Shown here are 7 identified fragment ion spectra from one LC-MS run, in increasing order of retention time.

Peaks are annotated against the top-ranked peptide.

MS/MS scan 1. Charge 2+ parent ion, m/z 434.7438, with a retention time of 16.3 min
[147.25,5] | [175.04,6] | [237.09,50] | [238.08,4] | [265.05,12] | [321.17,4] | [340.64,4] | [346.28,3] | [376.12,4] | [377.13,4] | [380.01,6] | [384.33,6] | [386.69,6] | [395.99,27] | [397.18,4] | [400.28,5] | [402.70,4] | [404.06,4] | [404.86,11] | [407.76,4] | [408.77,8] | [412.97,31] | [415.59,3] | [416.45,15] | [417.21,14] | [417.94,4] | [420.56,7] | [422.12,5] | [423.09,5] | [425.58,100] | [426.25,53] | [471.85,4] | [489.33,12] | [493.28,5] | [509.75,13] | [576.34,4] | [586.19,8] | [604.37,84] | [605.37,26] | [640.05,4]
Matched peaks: 147.25 y_1 +K, 376.12 y_3 +TK, 489.33 y_4 +I, 604.37 y_5 +D, 265.05 b_2 +TY, 380.01 b_3 +D, 493.28 b_4 +I, 576.34 b_5-H2O, 237.09 a_2, 425.58 prec-H2O++, 605.37 y_5 iso1
ID: TYDITKK
Estimated probability: 0.95
Bonds covered: 4 of 6 | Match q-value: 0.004 | Species: Trypanosoma brucei | Precursor neutral mass: 867.473 Da

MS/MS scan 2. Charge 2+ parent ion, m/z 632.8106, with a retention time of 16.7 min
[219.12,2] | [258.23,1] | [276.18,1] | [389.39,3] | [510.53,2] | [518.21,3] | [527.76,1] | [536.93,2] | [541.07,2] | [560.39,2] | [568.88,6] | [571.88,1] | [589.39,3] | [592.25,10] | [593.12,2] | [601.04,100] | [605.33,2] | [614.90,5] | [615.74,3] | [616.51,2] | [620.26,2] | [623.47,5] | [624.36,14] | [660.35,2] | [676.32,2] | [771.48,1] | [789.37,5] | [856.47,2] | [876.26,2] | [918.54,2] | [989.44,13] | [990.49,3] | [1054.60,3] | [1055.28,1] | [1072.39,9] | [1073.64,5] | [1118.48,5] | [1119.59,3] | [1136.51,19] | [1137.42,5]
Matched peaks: 389.39 y_3 +LEK, 518.21 y_4 +E, 589.39 y_5 +A, 660.35 y_6 +A, 789.37 y_7 +E, 918.54 y_8 +E, 1136.51 y_10 +M(ox)A, 568.88 y_10++, 605.33 b_5, 676.32 b_6 +A, 876.26 b_8 +AE, 989.44 y_9 or b_9, 1137.42 y_10 iso1
ID: KM(ox)AEEAAELEK
Estimated probability: 0.99
Bonds covered: 7 of 10 | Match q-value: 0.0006 | Species: Trypanosoma brucei | Precursor neutral mass: 1263.607 Da

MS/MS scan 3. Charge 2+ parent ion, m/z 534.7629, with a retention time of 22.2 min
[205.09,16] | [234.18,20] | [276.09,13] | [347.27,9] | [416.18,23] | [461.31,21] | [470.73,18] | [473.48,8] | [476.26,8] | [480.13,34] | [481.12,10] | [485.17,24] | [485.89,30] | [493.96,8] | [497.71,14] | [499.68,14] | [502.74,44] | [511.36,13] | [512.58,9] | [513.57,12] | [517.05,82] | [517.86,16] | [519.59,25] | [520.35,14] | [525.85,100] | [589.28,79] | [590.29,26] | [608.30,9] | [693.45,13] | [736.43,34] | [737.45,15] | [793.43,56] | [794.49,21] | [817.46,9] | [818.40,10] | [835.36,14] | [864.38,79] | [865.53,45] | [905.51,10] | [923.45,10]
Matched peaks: 234.18 y_2 +SK, 347.27 y_3 +L, 461.31 y_4 +N, 589.28 y_6 +GA, 736.43 y_7 +F, 793.43 y_8 +G, 864.38 y_9 +A, 205.09 b_2 +GM(ox), 276.09 b_3 +A, 480.13 b_5 +GF, 608.30 b_7 +GA, 835.36 b_9 +NL, 817.46 b_9-H2O, 818.40 b_9-NH3, 525.85 prec-H2O++, 481.12 b_5 iso1, 737.45 y_7 iso1, 794.49 y_8 iso1, 865.53 y_9 iso1
ID: GM(ox)AGFGANLSK
Estimated probability: 0.99
Bonds covered: 7 of 10 | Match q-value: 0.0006 | Species: Trypanosoma brucei | Precursor neutral mass: 1067.511 Da

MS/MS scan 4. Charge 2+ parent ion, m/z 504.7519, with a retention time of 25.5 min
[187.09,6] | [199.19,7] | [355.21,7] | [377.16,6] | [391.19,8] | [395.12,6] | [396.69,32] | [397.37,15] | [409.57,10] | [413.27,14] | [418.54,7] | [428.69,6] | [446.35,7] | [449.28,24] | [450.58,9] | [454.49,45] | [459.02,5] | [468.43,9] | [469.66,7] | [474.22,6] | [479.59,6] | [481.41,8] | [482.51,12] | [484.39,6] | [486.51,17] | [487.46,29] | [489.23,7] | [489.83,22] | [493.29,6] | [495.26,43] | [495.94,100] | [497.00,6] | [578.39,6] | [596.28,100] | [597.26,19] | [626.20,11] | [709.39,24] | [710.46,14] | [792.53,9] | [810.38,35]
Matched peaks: 449.28 y_3 +C(cam)NR, 596.28 y_4 +F, 709.39 y_5 +L, 355.21 y_5++, 810.38 y_6 +T, 454.49 y_7++ +P, 199.19 b_2 +TP, 413.27 b_4 +TL, 396.69 y_6-H2O++, 495.94 prec-H2O++, 597.26 y_4 iso1, 710.46 y_5 iso1
ID: TPTLFC(cam)NR
Estimated probability: 0.99
Bonds covered: 5 of 7 | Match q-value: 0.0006 | Species: Trypanosoma brucei | Precursor neutral mass: 1007.489 Da

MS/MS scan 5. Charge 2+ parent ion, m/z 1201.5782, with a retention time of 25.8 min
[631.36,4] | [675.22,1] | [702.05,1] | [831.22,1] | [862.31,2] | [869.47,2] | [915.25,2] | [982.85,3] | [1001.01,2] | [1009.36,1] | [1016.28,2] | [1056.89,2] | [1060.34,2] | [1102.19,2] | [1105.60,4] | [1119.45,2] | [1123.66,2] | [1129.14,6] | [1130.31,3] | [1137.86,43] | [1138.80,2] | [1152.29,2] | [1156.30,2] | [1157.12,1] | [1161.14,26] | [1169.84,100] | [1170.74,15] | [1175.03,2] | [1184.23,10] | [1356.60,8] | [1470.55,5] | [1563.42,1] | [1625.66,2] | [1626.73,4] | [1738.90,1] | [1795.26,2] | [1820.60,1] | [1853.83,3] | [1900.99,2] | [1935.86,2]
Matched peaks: 631.36 y_5, 1105.60 y_9, 1356.60 y_11 +HN, 1625.66 y_14 +GVI
ID: AM(ox)ALM(ox)GGIGVIHNNC(cam)TVEQQAR
Estimated probability: 0.90
Bonds covered: 4 of 21 | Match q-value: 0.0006 | Species: Trypanosoma brucei | Precursor neutral mass: 2401.142 Da

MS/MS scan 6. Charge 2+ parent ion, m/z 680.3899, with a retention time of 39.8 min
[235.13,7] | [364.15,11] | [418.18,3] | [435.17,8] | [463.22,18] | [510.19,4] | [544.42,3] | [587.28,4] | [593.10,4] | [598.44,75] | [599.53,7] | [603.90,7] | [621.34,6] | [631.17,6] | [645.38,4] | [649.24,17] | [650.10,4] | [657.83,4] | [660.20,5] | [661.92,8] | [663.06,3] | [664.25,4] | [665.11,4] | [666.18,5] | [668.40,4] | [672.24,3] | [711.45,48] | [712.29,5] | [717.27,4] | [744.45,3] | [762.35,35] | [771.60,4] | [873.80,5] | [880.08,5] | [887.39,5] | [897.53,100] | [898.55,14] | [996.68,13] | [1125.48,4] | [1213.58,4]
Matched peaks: 598.44 y_5, 711.45 y_6 +I, 897.53 y_7 +W, 996.68 y_8 +V, 235.13 b_2 +YA, 364.15 b_3 +E, 463.22 b_4 +V, 649.24 b_5 +W, 762.35 b_6 +I, 1213.58 b_10, 744.45 b_6-H2O, 435.17 a_4, 621.34 a_5, 599.53 y_5 iso1, 650.10 b_5 iso1, 712.29 y_6 iso1, 898.55 y_7 iso1
ID: YAEVWIPLQLK
Estimated probability: 0.99
Bonds covered: 6 of 10 | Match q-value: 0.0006 | Species: Trypanosoma brucei | Precursor neutral mass: 1358.765 Da

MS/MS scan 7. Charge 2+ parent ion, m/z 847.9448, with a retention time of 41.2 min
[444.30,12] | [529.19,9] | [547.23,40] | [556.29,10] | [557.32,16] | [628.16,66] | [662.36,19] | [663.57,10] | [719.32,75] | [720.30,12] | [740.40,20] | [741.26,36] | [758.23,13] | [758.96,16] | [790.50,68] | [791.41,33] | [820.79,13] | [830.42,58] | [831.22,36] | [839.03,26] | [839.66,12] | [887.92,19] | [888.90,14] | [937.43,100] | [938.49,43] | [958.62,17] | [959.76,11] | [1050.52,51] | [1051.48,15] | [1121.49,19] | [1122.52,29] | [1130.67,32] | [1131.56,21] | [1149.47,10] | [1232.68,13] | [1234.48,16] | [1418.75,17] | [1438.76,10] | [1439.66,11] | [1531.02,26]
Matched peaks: 547.23 y_5, 662.36 y_6 +D, 719.32 y_7 +G, 790.50 y_8 +A, 937.43 y_9 +F, 1050.52 y_10 +L, 1121.49 y_11 +A, 1234.48 y_12 +L, 1438.76 y_14 +GF, 758.23 b_7, 529.19 y_5-H2O, 444.30 b_4-NH3, 556.29 b_5-H2O, 557.32 b_5-NH3, 628.16 b_6-NH3, 740.40 b_7-H2O, 741.26 b_7-NH3, 958.62 b_9-H2O, 1130.67 b_11-H2O, 1232.68 b_12-NH3, 1418.75 b_14-NH3, 839.03 prec-H2O++, 720.30 y_7 iso1, 791.41 y_8 iso1, 938.49 y_9 iso1, 959.76 b_9-H2O iso1, 1051.48 y_10 iso1, 1439.66 y_14 iso1
ID: QQGFLALFAGDTGEIK
Estimated probability: 0.99
Bonds covered: 9 of 15 | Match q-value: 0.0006 | Species: Trypanosoma brucei | Precursor neutral mass: 1693.875 Da

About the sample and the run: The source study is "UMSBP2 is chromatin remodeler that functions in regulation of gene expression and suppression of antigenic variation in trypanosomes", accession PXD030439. The biological material was derived from Trypanosoma brucei. Sample details: material: cell lysate; treatment: affinity pull-down with TbUMSBP2 bait; extract: high-salt eluate, SDS-PAGE gel band, tryptic digest. The proteins were cleaved with trypsin. Spectra from LTQ Orbitrap, fragmentation method CID. Fragments were measured at unit resolution, so match them within 0.5 m/z.